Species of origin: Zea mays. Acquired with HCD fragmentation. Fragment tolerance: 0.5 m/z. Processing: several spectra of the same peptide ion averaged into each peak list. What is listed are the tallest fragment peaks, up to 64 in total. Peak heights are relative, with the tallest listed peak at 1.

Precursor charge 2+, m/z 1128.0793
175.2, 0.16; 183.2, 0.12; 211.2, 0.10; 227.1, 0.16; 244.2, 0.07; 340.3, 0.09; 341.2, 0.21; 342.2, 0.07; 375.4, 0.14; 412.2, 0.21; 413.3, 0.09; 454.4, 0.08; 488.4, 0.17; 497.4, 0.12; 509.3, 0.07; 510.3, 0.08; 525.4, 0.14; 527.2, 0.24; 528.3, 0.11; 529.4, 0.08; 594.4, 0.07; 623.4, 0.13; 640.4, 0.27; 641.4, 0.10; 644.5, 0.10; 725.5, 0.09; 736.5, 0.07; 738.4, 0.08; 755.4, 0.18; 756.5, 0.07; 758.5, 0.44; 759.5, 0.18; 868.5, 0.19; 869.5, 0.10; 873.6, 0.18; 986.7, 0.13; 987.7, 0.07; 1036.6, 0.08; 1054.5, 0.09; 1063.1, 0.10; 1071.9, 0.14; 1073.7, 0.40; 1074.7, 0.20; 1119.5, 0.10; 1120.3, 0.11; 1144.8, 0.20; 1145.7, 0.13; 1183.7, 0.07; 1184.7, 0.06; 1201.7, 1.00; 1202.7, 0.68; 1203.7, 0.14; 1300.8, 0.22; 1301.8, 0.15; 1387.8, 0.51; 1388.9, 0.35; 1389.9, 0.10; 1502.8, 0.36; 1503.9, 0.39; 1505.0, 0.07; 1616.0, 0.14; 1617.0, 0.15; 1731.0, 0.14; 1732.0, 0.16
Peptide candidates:
  LPENADLDSVGASLDNGVLTVR (confidence 99%)
Molecular formula: C95H159N27O36
Intensity explained: 78%
Assignments:
y12: 1201.7
y12 isotope: 1202.7
y14: 1387.8
y7: 758.5
y10: 1073.7
y15 isotope: 1503.9
y15: 1502.8
y14 isotope: 1388.9
b6: 640.4
y13: 1300.8
y10 isotope: 1074.7
y11: 1144.8
b8: 868.5
y7 isotope: 759.5
y8: 873.6
y4: 488.4
y17 isotope: 1732.0
y1: 175.2
y16 isotope: 1617.0
y13 isotope: 1301.8
y17: 1731.0
y16: 1616.0
b5: 525.4
y21 2+: 1071.9
y3: 375.4
b6-NH3: 623.4
y9: 986.7
y11 isotope: 1145.7
a2: 183.2
a5: 497.4
y6: 644.5
b6 isotope: 641.4
b2: 211.2
b8 isotope: 869.5
b3: 340.3
b10: 1054.5
a7: 725.5
b10-H2O: 1036.6
b4: 454.4
b7-NH3: 736.5
y12-H2O: 1183.7
y9 isotope: 987.7